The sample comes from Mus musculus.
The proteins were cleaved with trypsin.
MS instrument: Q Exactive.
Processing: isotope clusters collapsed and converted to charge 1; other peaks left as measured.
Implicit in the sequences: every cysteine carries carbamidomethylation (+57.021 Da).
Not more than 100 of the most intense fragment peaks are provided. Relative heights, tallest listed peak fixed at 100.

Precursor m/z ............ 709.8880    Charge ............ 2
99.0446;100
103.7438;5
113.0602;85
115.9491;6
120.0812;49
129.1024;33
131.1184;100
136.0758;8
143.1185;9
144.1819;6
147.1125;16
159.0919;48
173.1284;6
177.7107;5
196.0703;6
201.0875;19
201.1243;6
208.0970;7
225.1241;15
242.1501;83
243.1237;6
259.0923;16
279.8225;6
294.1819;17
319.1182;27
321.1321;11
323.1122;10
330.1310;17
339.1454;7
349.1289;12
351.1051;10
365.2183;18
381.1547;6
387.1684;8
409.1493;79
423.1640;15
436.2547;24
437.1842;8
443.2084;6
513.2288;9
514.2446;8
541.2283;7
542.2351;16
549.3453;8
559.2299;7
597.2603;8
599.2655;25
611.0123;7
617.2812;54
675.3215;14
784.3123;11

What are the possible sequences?
IQWAEELIAAFK
Estimated confidence: 0.99
Could also be: none close

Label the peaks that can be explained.
* 147.1125 = y1
* 294.1819 = y2
* 365.2183 = y3
* 436.2547 = y4
* 549.3453 = y5
* 242.1501 = b2
* 129.1024 = y1-H2O
* 225.1241 = b2-NH3
* 330.1310 = int(AEE)
* 387.1684 = int(WAE)
* 120.0812 = F immonium
* 159.0919 = W immonium